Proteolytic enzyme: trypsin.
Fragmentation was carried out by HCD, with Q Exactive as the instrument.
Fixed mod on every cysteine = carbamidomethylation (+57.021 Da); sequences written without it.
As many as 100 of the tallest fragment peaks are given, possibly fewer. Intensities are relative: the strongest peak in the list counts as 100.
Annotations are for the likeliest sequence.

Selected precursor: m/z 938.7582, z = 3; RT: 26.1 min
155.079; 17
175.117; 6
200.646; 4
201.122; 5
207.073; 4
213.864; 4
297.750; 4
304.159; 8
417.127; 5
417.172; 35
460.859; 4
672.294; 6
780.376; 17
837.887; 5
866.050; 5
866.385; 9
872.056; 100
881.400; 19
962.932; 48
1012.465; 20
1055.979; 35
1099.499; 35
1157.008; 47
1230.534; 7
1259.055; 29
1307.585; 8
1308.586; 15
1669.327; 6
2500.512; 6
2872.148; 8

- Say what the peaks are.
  {"y1": 175.12, "y2": 304.16, "y13++": 780.38, "y14++": 837.89, "y15++": 881.40, "y16++": 962.93, "y17++": 1012.47, "y18++": 1055.98, "y19++": 1099.50, "y20++": 1157.01, "y21++": 1230.53, "y22++": 1259.06, "y23++": 1307.59, "y23+++": 872.06, "b2": 201.12, "internal-PG": 155.08, "internal-PGFD": 417.17}

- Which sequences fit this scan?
  LSPGFDSSVYSDLCEATEAVRPEER
P(correct): 99%
Other contenders: none close